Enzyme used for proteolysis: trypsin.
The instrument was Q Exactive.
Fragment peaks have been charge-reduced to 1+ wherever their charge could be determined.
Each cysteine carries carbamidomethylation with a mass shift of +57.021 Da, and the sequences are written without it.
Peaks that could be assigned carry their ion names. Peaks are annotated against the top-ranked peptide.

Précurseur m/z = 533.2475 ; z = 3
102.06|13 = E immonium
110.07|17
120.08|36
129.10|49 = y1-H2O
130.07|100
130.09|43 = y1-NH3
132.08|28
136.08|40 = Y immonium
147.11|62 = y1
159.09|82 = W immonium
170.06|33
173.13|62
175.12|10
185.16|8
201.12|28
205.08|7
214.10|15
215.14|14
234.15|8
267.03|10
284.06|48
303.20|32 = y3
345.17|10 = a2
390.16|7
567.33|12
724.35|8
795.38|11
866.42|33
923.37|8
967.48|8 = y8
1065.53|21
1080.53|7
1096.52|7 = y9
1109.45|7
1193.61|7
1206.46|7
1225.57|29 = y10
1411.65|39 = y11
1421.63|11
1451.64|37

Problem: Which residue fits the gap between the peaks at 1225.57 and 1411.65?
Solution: The gap equals 186.08 and corresponds to tryptophan (W), which has a residue mass of 186.08.

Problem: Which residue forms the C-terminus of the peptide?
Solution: Lysine (K)

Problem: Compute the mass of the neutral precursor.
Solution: Multiplying (m/z − 1.00728) by 3 gives a neutral mass of 1596.721 Da.

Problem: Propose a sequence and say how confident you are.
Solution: WWEEERYTDGVK 99%

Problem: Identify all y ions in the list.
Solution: y1, y3, y8, y9, y10 and y11.

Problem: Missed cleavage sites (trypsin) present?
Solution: 1 skipped, after R6.

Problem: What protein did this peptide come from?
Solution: DNA topoisomerase I (top1a, Q1ED17), residues 198 to 209.

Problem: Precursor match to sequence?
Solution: The error is -0.1 ppm, given a calculated m/z of 533.2476.